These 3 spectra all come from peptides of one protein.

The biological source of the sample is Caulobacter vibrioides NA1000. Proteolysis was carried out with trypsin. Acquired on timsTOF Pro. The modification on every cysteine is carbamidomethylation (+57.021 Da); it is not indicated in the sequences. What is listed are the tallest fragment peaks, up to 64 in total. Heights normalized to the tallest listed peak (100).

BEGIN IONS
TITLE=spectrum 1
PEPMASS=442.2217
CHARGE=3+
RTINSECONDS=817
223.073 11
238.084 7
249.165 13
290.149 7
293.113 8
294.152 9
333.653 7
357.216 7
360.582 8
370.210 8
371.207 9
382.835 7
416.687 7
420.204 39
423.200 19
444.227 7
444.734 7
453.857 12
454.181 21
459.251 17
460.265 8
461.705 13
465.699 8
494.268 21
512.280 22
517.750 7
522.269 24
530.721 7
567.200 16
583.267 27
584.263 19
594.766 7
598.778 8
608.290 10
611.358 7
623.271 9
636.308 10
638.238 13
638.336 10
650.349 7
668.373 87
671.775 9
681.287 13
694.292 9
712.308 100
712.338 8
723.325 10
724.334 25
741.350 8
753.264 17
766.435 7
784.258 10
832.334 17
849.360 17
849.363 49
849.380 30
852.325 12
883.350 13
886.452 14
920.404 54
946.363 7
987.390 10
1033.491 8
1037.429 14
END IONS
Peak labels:
420.20,y3 +MNR
583.27,y4 +Y
712.31,y5 +E
849.36,y6 +H
920.40,y7 +A
1033.49,y8 +L
598.78,y9^2+ +Y
694.29,y5-H2O
832.33,y6-NH3
444.23,b7-H2O^2+
Best candidate: KYLAHEYMNR
Chance of being right: 99%

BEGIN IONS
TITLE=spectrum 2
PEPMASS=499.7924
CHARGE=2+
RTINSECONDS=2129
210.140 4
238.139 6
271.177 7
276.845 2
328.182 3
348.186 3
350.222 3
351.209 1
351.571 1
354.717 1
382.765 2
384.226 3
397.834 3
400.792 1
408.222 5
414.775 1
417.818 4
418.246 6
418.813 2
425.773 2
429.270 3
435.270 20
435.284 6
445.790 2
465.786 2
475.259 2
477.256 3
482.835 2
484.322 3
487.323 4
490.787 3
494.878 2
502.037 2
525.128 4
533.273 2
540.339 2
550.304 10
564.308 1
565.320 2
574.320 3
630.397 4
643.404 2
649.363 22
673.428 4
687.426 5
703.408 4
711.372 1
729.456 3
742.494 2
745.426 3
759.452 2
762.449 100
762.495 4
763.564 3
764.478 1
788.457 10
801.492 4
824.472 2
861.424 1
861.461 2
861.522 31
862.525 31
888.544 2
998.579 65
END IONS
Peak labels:
435.27,y3 +FIR
550.30,y4 +D
649.36,y5 +V
762.45,y6 +L
861.52,y7 +V
350.22,b3 +HVL
564.31,b5 +VD
711.37,b6 +F
824.47,b7 +I
271.18,y2-NH3
418.25,y3-NH3
533.27,y4-NH3
745.43,y6-NH3
490.79,precursor-H2O^2+
998.58,precursor
862.53,y7 isotope
Best candidate: HVLVDFIR
Chance of being right: 99%

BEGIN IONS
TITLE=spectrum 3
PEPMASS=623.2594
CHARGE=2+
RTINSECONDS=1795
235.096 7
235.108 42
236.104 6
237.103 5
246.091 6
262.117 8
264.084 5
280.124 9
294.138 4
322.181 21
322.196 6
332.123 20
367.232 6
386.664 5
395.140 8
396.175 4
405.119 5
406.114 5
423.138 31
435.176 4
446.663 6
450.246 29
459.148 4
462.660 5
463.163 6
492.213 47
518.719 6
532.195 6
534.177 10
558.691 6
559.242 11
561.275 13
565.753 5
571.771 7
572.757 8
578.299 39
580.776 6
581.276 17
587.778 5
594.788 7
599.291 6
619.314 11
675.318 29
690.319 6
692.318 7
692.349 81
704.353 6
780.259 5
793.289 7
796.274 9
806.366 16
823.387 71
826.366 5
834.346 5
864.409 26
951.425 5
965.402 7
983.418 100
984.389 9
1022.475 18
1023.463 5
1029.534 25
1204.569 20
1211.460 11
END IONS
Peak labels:
450.25,y3 +QFR
578.30,y4 +Q
692.35,y5 +N
823.39,y6 +M
983.42,y7 +C
492.21,y7^2+
565.75,y8^2+ +F
423.14,b3 +DFC
796.27,b6 +MNQ
561.28,y4-NH3
675.32,y5-NH3
806.37,y6-NH3
405.12,b3-H2O
235.11,a2
395.14,a3
246.09,int(MN)
534.18,int(CMNQ)
Best candidate: DFCMNQQFR
Chance of being right: 99%

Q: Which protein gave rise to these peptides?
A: Methyltransferase (CCNA_01069, A0A0H3C8J9).

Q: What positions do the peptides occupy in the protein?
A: HVLVDFIR (129-136), KYLAHEYMNR (220-229), DFCMNQQFR (287-295).

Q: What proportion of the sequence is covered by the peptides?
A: The peptides include 27 of the 511 residues of the protein (5%).